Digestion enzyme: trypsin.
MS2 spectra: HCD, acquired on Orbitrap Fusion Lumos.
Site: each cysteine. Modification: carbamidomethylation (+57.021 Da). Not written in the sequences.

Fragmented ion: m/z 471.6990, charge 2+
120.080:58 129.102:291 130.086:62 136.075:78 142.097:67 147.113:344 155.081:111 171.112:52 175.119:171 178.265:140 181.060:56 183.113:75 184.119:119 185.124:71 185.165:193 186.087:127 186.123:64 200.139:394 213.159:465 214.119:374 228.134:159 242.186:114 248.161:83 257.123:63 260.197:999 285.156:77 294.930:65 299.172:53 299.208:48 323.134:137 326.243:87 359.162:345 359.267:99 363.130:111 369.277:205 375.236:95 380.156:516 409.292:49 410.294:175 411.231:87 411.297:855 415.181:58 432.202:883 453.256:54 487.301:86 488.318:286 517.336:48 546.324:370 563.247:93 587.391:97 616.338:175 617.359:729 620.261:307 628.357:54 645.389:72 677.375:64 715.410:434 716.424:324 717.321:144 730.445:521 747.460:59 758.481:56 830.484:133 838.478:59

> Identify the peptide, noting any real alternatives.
{"(pyro)-QNPGMPCR": "99%"}

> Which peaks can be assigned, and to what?
175.119 [y1]; 432.202 [y3]; 563.247 [y4]; 620.261 [y5]; 717.321 [y6]; 359.162 [y6 2+]; 323.134 [b3]; 380.156 [b4]; 363.130 [b4-NH3]

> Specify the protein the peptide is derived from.
N-acyl-aromatic-L-amino acid amidohydrolase (carboxylate-forming) (Acy3, Q91XE4), residues 145 to 152.

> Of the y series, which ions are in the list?
y1, y3, y4, y5 and y6.